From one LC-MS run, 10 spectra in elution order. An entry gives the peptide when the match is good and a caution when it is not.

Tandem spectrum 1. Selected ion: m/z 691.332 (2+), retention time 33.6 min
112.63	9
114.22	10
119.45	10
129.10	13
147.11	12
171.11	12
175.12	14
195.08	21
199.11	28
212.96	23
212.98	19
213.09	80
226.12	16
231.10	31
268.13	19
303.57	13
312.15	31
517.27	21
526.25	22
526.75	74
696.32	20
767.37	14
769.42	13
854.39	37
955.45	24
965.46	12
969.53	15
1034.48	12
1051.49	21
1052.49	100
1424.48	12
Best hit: ETVPTSAYSSP[Oxidation]AR, probability 0.45
Annotation:
112.63	9	unknown
114.22	10	unknown
119.45	10	unknown
129.10	13	unknown
147.11	12	unknown
171.11	12	int. PT-CO
175.12	14	y1
195.08	21	unknown
199.11	28	int. PT
212.96	23	unknown
212.98	19	unknown
213.09	80	b2-H2O
226.12	16	unknown
231.10	31	b2
268.13	19	unknown
303.57	13	unknown
312.15	31	b3-H2O
517.27	21	unknown
526.25	22	unknown
526.75	74	y10(2+)
696.32	20	y6
767.37	14	y7
769.42	13	unknown
854.39	37	y8
955.45	24	y9
965.46	12	unknown
969.53	15	unknown
1034.48	12	y10-H2O
1051.49	21	unknown
1052.49	100	y10
1424.48	12	unknown

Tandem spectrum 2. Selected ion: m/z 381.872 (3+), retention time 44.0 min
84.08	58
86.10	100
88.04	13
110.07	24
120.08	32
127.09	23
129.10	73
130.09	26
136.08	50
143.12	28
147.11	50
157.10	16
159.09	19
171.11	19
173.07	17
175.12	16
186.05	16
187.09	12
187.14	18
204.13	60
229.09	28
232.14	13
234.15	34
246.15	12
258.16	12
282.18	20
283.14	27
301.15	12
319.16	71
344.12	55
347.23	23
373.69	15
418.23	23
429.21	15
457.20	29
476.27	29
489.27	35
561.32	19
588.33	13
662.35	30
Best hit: NNDLVVAVN[Deamidated]GK, probability 0.99
Annotation:
84.08	58	Imm-K-NH3
86.10	100	Imm-L/I
88.04	13	Imm-D
110.07	24	unknown
120.08	32	unknown
127.09	23	unknown
129.10	73	y1-H2O
130.09	26	y1-NH3
136.08	50	unknown
143.12	28	int. VA-CO
147.11	50	y1
157.10	16	unknown
159.09	19	unknown
171.11	19	int. VA
173.07	17	unknown
175.12	16	unknown
186.05	16	unknown
187.09	12	unknown
187.14	18	unknown
204.13	60	y2
229.09	28	b2
232.14	13	unknown
234.15	34	unknown
246.15	12	unknown
258.16	12	unknown
282.18	20	unknown
283.14	27	unknown
301.15	12	y3-H2O
319.16	71	y3
344.12	55	b3
347.23	23	unknown
373.69	15	unknown
418.23	23	y4
429.21	15	a4
457.20	29	b4
476.27	29	unknown
489.27	35	y5
561.32	19	unknown
588.33	13	y6
662.35	30	unknown

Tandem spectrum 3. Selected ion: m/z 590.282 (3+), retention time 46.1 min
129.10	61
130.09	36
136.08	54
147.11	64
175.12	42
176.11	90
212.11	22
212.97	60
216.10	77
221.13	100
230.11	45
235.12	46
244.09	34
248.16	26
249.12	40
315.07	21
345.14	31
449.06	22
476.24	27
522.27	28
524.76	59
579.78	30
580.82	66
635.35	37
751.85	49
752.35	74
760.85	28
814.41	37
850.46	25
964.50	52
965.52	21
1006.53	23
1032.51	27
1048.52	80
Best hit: unknown

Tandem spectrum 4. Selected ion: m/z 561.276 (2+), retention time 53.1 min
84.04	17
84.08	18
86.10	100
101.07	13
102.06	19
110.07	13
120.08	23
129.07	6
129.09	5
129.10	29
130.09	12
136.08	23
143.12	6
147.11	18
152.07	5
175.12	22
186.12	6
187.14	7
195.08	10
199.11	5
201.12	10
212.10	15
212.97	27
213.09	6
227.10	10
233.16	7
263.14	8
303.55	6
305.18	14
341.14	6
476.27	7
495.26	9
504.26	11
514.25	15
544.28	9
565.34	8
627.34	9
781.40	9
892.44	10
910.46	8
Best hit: NPETDFLTGK, probability 0.99
Annotation:
84.04	17	Imm-E-H2O
84.08	18	Imm-K-NH3
86.10	100	Imm-L/I
101.07	13	unknown
102.06	19	Imm-E
110.07	13	unknown
120.08	23	Imm-F
129.07	6	unknown
129.09	5	unknown
129.10	29	y1-H2O
130.09	12	y1-NH3
136.08	23	unknown
143.12	6	unknown
147.11	18	y1
152.07	5	unknown
175.12	22	unknown
186.12	6	y2-H2O
187.14	7	unknown
195.08	10	b2-NH3
199.11	5	int. PE-CO
201.12	10	unknown
212.10	15	b2
212.97	27	unknown
213.09	6	unknown
227.10	10	int. PE
233.16	7	unknown
263.14	8	unknown
303.55	6	unknown
305.18	14	y3
341.14	6	b3
476.27	7	unknown
495.26	9	y9-H2O(2+)
504.26	11	y9(2+)
514.25	15	unknown
544.28	9	unknown
565.34	8	y5
627.34	9	unknown
781.40	9	y7
892.44	10	y8-H2O
910.46	8	y8

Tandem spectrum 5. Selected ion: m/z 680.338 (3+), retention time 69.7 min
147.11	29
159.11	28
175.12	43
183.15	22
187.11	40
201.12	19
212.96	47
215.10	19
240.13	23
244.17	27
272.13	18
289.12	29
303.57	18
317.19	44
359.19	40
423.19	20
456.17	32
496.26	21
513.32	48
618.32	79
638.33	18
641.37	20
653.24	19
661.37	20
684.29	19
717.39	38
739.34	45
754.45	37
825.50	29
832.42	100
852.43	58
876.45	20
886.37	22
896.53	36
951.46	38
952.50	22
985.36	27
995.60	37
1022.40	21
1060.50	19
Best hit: AAPLGPMPNEDIDVSNLER picked at isotope +1, probability 0.90
Annotation:
147.11	29	unknown
159.11	28	unknown
175.12	43	y1
183.15	22	unknown
187.11	40	unknown
201.12	19	unknown
212.96	47	unknown
215.10	19	unknown
240.13	23	b3
244.17	27	unknown
272.13	18	unknown
289.12	29	unknown
303.57	18	unknown
317.19	44	unknown
359.19	40	y6(2+)
423.19	20	unknown
456.17	32	int. PNED
496.26	21	int. PLGPM
513.32	48	unknown
618.32	79	y5
638.33	18	b7
641.37	20	unknown
653.24	19	unknown
661.37	20	unknown
684.29	19	unknown
717.39	38	y6
739.34	45	unknown
754.45	37	unknown
825.50	29	unknown
832.42	100	y7
852.43	58	unknown
876.45	20	unknown
886.37	22	unknown
896.53	36	unknown
951.46	38	unknown
952.50	22	unknown
985.36	27	unknown
995.60	37	unknown
1022.40	21	unknown
1060.50	19	unknown

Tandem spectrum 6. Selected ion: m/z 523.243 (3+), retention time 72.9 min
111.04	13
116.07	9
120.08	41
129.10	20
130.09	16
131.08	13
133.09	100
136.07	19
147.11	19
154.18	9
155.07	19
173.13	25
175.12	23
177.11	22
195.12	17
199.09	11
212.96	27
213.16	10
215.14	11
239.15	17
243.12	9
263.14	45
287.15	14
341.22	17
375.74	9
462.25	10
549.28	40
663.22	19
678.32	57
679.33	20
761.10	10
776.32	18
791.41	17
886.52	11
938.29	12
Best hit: M[Oxidation]EEADALIESLC[Propionamide]R picked at isotope +1, probability 0.99
Annotation:
111.04	13	unknown
116.07	9	unknown
120.08	41	unknown
129.10	20	unknown
130.09	16	unknown
131.08	13	unknown
133.09	100	unknown
136.07	19	unknown
147.11	19	unknown
154.18	9	unknown
155.07	19	unknown
173.13	25	unknown
175.12	23	y1
177.11	22	unknown
195.12	17	unknown
199.09	11	unknown
212.96	27	unknown
213.16	10	unknown
215.14	11	unknown
239.15	17	unknown
243.12	9	unknown
263.14	45	unknown
287.15	14	unknown
341.22	17	unknown
375.74	9	unknown
462.25	10	y3
549.28	40	y4
663.22	19	b6
678.32	57	y5
679.33	20	unknown
761.10	10	unknown
776.32	18	b7
791.41	17	y6
886.52	11	unknown
938.29	12	unknown

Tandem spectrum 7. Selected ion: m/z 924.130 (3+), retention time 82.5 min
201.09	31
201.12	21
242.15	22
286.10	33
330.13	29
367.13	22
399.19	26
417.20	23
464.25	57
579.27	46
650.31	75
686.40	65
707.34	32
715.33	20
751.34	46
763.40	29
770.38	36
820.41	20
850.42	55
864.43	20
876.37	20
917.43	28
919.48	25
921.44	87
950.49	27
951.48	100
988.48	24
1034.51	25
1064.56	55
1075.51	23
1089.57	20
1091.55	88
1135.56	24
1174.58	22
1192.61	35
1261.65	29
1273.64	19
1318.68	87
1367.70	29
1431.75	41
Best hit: AEELSAQLGFQVEPDQVILSHSPM[Oxidation]K picked at isotope +1, probability 0.45
Annotation:
201.09	31	b2
201.12	21	unknown
242.15	22	unknown
286.10	33	unknown
330.13	29	b3
367.13	22	unknown
399.19	26	unknown
417.20	23	unknown
464.25	57	unknown
579.27	46	unknown
650.31	75	unknown
686.40	65	unknown
707.34	32	unknown
715.33	20	unknown
751.34	46	unknown
763.40	29	unknown
770.38	36	unknown
820.41	20	unknown
850.42	55	unknown
864.43	20	unknown
876.37	20	unknown
917.43	28	unknown
919.48	25	unknown
921.44	87	unknown
950.49	27	unknown
951.48	100	unknown
988.48	24	unknown
1034.51	25	unknown
1064.56	55	unknown
1075.51	23	unknown
1089.57	20	unknown
1091.55	88	unknown
1135.56	24	unknown
1174.58	22	b11
1192.61	35	unknown
1261.65	29	unknown
1273.64	19	b12
1318.68	87	unknown
1367.70	29	y12
1431.75	41	unknown

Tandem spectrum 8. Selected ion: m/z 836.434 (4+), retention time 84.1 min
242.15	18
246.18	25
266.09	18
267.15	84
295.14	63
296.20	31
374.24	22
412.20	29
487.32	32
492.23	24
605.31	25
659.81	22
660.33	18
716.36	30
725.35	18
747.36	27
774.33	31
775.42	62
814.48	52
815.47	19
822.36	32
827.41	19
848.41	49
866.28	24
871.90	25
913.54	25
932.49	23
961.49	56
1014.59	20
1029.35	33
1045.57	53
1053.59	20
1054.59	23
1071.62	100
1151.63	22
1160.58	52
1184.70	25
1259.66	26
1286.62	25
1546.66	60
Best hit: FFVDGQWTHDPSEPVVTSQLGTVNNVIQVK picked at isotope +1, probability 0.90
Annotation:
242.15	18	int. QL
246.18	25	y2
266.09	18	unknown
267.15	84	a2
295.14	63	b2
296.20	31	int. PVV
374.24	22	y3
412.20	29	unknown
487.32	32	y4
492.23	24	unknown
605.31	25	unknown
659.81	22	unknown
660.33	18	unknown
716.36	30	unknown
725.35	18	unknown
747.36	27	unknown
774.33	31	unknown
775.42	62	unknown
814.48	52	y7
815.47	19	unknown
822.36	32	b14(2+)
827.41	19	unknown
848.41	49	unknown
866.28	24	unknown
871.90	25	b15(2+)
913.54	25	y8
932.49	23	unknown
961.49	56	unknown
1014.59	20	y9
1029.35	33	unknown
1045.57	53	unknown
1053.59	20	y10-H2O
1054.59	23	y10-NH3
1071.62	100	y10
1151.63	22	unknown
1160.58	52	unknown
1184.70	25	y11
1259.66	26	unknown
1286.62	25	unknown
1546.66	60	b13

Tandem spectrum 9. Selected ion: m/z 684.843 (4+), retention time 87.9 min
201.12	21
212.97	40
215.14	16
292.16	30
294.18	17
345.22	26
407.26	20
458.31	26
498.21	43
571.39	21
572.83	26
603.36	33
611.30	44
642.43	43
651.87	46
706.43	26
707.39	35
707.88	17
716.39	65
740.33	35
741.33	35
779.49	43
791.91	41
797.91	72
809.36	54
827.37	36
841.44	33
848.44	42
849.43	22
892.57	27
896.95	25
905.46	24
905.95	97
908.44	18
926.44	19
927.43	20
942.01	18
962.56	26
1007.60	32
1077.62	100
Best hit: HVM[Oxidation]NLESVNTYEGTHDIHALILGR picked at isotope +1, probability 0.65; else HVM[Oxidation]NLESVN[Deamidated]TYEGTHDIHALILGR, probability 0.20
Annotation (first sequence):
201.12	21	unknown
212.97	40	unknown
215.14	16	unknown
292.16	30	unknown
294.18	17	unknown
345.22	26	y3
407.26	20	unknown
458.31	26	y4
498.21	43	b4
571.39	21	y5
572.83	26	y10(2+)
603.36	33	unknown
611.30	44	b5
642.43	43	y6
651.87	46	y12(2+)
706.43	26	unknown
707.39	35	y13-H2O(2+)
707.88	17	y13-NH3(2+)
716.39	65	y13(2+)
740.33	35	b6
741.33	35	unknown
779.49	43	y7
791.91	41	unknown
797.91	72	y14(2+)
809.36	54	b7-H2O
827.37	36	b7
841.44	33	unknown
848.44	42	y15(2+)
849.43	22	unknown
892.57	27	y8
896.95	25	y16-NH3(2+)
905.46	24	y16(2+)
905.95	97	y16(2+)+i
908.44	18	b8-H2O
926.44	19	b8
927.43	20	unknown
942.01	18	unknown
962.56	26	unknown
1007.60	32	y9
1077.62	100	unknown

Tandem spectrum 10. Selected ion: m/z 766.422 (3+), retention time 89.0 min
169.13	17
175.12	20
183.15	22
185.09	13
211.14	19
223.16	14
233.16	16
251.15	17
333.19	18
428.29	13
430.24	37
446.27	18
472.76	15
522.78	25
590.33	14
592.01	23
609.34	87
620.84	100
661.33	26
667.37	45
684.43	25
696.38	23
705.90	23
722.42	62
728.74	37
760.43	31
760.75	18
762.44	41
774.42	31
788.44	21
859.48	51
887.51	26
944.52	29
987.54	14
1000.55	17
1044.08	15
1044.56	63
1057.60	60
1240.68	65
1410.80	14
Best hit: LPSPEHILGLPVGQHIYLSAR, probability 0.90
Annotation:
169.13	17	unknown
175.12	20	y1
183.15	22	a2
185.09	13	int. PS
211.14	19	b2
223.16	14	int. HI-CO
233.16	16	unknown
251.15	17	int. HI
333.19	18	y3
428.29	13	unknown
430.24	37	y7(2+)
446.27	18	y4
472.76	15	b9(2+)
522.78	25	y9(2+)
590.33	14	int. PEHIL
592.01	23	unknown
609.34	87	y5
620.84	100	y11(2+)
661.33	26	b6
667.37	45	y18(3+)
684.43	25	unknown
696.38	23	y19(3+)
705.90	23	y13(2+)
722.42	62	y6
728.74	37	y20(3+)
760.43	31	precursor-H2O(3+)
760.75	18	precursor-NH3(3+)
762.44	41	y14(2+)
774.42	31	b7
788.44	21	b15(2+)
859.48	51	y7
887.51	26	b8
944.52	29	b9
987.54	14	y8
1000.55	17	y18(2+)
1044.08	15	y19(2+)
1044.56	63	y9
1057.60	60	b10
1240.68	65	y11
1410.80	14	y13

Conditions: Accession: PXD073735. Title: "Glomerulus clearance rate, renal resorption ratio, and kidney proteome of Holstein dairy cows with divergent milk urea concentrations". Sample: Bos taurus. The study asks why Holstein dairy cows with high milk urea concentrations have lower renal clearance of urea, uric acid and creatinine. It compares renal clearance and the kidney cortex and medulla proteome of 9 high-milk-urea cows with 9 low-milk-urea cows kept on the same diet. Sample conditions: strain: German Holstein; material: kidney cortex and medulla; medium: total mixed ration, 15% crude protein. Cleaved with trypsin. Note that the instrument was Q Exactive HF.